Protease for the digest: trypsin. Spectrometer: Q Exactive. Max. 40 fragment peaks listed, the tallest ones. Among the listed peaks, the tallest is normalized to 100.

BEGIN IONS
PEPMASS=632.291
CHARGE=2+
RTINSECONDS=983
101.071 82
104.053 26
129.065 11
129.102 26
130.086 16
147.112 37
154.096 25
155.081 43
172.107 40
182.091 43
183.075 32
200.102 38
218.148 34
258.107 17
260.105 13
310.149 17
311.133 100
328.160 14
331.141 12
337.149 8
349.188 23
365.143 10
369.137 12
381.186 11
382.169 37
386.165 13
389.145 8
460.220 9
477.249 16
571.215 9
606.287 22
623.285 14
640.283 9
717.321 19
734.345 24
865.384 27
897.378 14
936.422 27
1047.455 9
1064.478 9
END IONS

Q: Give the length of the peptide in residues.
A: Residue count: 11.

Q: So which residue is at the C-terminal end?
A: Lysine, written K.

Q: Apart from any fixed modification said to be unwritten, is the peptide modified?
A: None.

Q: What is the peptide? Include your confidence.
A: QAQAMQEQMAK, secure

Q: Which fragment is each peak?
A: b3-NH3 at 311.133, a1 at 101.071, b2-H2O at 182.091, a2 at 172.107, b2 at 200.102, y1 at 147.112, b4-NH3 at 382.169, y2 at 218.148, b2-NH3 at 183.075, y7 at 865.384, y8 at 936.422, immonium M at 104.053, y1-H2O at 129.102, y6 at 734.345, y3 at 349.188, y5 at 606.287, y6-NH3 at 717.321, b3-H2O at 310.149, QE internal at 258.107, y4 at 477.249, y1-NH3 at 130.086, precursor-H2O²⁺ at 623.285, b3 at 328.160, b8-H2O at 897.378, MQ internal at 260.105, QEQ internal at 386.165, QAM internal at 331.141, b4-H2O at 381.186, y9 at 1064.478, y9-NH3 at 1047.455, y4-NH3 at 460.220, b6-H2O at 640.283, MQE internal at 389.145

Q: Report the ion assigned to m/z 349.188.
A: What appears at m/z 349.188 is y3, namely the last 3 residues (MAK), charge 1+.